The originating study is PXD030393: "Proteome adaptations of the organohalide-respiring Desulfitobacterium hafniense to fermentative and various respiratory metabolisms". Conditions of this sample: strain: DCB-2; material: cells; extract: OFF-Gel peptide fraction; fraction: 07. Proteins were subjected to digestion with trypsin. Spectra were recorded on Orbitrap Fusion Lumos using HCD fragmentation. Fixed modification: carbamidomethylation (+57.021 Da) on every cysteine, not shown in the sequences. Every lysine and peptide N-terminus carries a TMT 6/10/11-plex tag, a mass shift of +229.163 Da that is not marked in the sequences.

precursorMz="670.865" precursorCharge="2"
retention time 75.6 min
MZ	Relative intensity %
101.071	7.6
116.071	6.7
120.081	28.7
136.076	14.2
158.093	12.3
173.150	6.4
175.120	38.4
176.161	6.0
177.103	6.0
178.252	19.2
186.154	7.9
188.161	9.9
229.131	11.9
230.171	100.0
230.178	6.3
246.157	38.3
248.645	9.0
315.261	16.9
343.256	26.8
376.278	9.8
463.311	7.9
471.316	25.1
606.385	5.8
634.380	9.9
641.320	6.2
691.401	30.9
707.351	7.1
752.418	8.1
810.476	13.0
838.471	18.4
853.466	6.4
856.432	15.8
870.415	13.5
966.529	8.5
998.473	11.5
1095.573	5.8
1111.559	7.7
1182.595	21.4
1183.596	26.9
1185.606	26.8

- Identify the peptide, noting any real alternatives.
  #1 LQYGFQEAR (near certain, 99%)

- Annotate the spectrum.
  y1 = 175.120, y2 = 246.157, y6 = 707.351, y7 = 870.415, y8 = 998.473, b1 = 343.256, b2 = 471.316, b3 = 634.380, b4 = 691.401, b5 = 838.471, b6 = 966.529, b7 = 1095.573, y1-NH3 = 158.093, y2-NH3 = 229.131, a1 = 315.261, a3 = 606.385, a5 = 810.476, Imm-Q = 101.071, Imm-F = 120.081, Imm-Y = 136.076, tag ion = 230.171

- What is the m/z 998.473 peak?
  At m/z 998.473 the ion is y8, which denotes the last 8 residues (QYGFQEAR), charge 1+.

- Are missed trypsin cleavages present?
  It has none.

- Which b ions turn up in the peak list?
  b1, b2, b3, b4, b5, b6 and b7.

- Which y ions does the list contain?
  y1, y2, y6, y7 and y8.